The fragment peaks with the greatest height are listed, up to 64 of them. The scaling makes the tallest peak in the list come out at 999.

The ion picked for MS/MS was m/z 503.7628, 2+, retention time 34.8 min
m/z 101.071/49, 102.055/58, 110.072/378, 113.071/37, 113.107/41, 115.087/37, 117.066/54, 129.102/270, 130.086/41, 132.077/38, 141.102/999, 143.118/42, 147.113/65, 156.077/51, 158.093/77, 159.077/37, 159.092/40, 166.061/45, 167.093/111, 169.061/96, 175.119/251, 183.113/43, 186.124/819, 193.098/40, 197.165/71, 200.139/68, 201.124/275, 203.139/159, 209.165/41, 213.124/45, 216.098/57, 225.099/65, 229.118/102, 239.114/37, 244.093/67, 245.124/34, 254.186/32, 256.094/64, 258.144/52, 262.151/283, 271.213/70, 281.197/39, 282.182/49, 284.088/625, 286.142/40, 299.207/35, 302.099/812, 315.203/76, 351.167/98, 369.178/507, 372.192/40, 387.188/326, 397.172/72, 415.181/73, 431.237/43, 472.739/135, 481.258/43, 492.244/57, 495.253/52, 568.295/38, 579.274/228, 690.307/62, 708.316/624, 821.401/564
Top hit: (+57.02)-KLESTESR
Conf.: 80%
Could also be: K(+57.02)LESTESR, probability 5%
Protein match: Prelamin-A/C (LMNA, P02545)
Protein positions: 420-427
Peak assignments (best match): 175.119 [y_1], 262.151 [y_2], 492.244 [y_4], 579.274 [y_5], 708.316 [y_6], 821.401 [y_7], 186.124 [b_1], 299.207 [b_2], 258.144 [b_4(2+)], 158.093 [y_1-17], 245.124 [y_2-17], 690.307 [y_6-18], 281.197 [b_2-18], 282.182 [b_2-17], 271.213 [a_2], 495.253 [precursor-17(2+)], 102.055 [immonium E]

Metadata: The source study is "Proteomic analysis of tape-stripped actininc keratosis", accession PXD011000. The sample derives from Homo sapiens. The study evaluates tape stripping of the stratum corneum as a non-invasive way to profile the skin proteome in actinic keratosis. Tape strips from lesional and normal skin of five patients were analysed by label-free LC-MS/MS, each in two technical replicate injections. Recorded for this sample: material: skin stratum corneum (tape strip); clinical group: actinic keratosis lesion. Peptides were produced with trypsin as the protease. Which instrument and fragmentation? Q Exactive and HCD.